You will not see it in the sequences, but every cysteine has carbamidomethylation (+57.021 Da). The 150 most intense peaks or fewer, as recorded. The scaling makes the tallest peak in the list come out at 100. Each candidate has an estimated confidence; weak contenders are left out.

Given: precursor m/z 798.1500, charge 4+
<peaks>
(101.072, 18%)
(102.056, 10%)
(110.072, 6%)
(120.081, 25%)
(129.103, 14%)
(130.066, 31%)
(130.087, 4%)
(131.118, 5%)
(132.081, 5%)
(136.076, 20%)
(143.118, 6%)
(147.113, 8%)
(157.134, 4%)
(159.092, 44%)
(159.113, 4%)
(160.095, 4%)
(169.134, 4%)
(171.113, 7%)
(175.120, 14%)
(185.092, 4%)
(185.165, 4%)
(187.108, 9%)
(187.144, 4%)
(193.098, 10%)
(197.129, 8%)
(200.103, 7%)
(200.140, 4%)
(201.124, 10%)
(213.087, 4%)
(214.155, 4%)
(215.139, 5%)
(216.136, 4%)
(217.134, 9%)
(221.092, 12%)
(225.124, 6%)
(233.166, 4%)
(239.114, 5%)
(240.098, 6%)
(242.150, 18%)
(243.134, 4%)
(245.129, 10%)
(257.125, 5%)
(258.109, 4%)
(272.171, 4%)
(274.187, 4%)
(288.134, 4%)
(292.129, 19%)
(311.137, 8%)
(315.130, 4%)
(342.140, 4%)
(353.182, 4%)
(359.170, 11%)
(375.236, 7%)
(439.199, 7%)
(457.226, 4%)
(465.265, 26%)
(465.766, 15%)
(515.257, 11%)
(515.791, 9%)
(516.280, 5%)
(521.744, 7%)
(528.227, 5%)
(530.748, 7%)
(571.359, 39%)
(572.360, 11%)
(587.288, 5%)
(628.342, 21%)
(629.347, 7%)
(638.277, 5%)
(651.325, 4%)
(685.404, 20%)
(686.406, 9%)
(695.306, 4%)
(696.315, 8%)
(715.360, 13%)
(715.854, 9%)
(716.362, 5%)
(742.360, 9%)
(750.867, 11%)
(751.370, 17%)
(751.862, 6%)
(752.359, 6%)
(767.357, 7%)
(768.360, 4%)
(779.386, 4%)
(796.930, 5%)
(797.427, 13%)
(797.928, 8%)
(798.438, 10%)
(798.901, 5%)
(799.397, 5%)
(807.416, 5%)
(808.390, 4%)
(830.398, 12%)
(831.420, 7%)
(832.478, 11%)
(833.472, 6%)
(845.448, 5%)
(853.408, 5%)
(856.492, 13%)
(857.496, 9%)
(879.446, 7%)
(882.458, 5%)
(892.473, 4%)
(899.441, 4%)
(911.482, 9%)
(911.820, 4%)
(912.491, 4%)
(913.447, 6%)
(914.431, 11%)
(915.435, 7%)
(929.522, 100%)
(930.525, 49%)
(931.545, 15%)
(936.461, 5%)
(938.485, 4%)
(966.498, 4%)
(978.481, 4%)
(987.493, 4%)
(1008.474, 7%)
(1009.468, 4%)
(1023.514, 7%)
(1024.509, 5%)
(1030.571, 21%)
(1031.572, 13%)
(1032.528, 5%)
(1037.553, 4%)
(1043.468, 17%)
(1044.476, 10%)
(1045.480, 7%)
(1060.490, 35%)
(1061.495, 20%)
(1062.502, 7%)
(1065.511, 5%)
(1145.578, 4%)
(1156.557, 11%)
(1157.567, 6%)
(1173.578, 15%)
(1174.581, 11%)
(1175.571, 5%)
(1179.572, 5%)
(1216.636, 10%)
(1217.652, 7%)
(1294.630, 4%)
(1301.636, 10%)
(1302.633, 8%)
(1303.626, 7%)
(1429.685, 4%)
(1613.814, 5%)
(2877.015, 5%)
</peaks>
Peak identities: 175.12 is y1 +R, 274.19 is y2 +V, 375.24 is y3 +T, 571.36 is y5 +PV, 685.40 is y6 +N, 832.48 is y7 +F, 929.52 is y8 +P, 465.27 is y8++, 1030.57 is y9 +T, 515.79 is y9++, 1216.64 is y10 +W, 845.45 is y15++, 359.17 is b3 +DRS, 515.26 is b5 +GV, 628.34 is b6 +I, 715.36 is b7 +S, 830.40 is b8 +D, 1060.49 is b10 +TE, 530.75 is b10++, 1173.58 is b11 +L, 587.29 is b11++, 1301.64 is b12 +Q, 651.33 is b12++, 1429.69 is b13 +Q, 750.87 is b14++ +A, 1613.81 is b15 +L, 807.42 is b15++, 987.49 is b19++, 1179.57 is b22++ +WTP, 936.46 is y17-NH3++, 342.14 is b3-NH3, 913.45 is b9-H2O, 914.43 is b9-NH3, 457.23 is b9-H2O++, 1043.47 is b10-NH3, 521.74 is b10-H2O++, 1156.56 is b11-NH3, 742.36 is b14-NH3++, 899.44 is b17-H2O++, 978.48 is b19-H2O++, 1145.58 is a11, 169.13 is internal PV-CO, 197.13 is internal PV, 200.10 is internal QA, 201.12 is internal IS, 214.16 is internal LQ-CO, 215.14 is internal EL-CO, 217.13 is internal PF-CO, 225.12 is internal EL-H2O, 242.15 is internal LQ, 243.13 is internal EL, 245.13 is internal PF, 257.13 is internal QQ, 288.13 is internal TW, 101.07 is imm. Q, 102.06 is imm. E, 120.08 is imm. F, 159.09 is imm. W, 160.10 is imm. W M+1, 465.77 is y8++ M+1, 572.36 is y5 M+1, 629.35 is b6 M+1, 686.41 is y6 M+1, 716.36 is b7 M+1, 751.37 is b14++ M+1, 915.44 is b9-NH3 M+1, 930.53 is y8 M+1, 1031.57 is y9 M+1, 1044.48 is b10-NH3 M+1, 1045.48 is b10-NH3 M+2, 1061.50 is b10 M+1, 1062.50 is b10 M+2, 1157.57 is b11-NH3 M+1, 1174.58 is b11 M+1, 1302.63 is b12 M+1, 1303.63 is b12 M+2
Putative IDs:
1. DRSGVISDTELQQALSN[Deamidated]GTWTPFNPVTVR - fairly confident
2. DRSGVISDTELQQALSNGTWTPFNPVTVR via the M+1 peak - doubtful
Elemental formula: C138H217N39O48
Monoisotopic mass: 3188.5738 Da
Mass error: -0.9 ppm
Share of listed intensity explained: 65%
Cleavages seen: 20 of 28
Protein: Programmed cell death protein 6 (PDCD6, O75340)
Protein's organism: Homo sapiens

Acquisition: Taxon: Homo sapiens. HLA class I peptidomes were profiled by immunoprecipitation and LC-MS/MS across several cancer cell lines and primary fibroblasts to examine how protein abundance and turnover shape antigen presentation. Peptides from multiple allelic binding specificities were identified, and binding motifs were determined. Recorded for this sample: material: cells; extract: HLA class I bound peptides (immunoprecipitation); fraction: SCX fraction 2. The spectra were recorded with HCD fragmentation.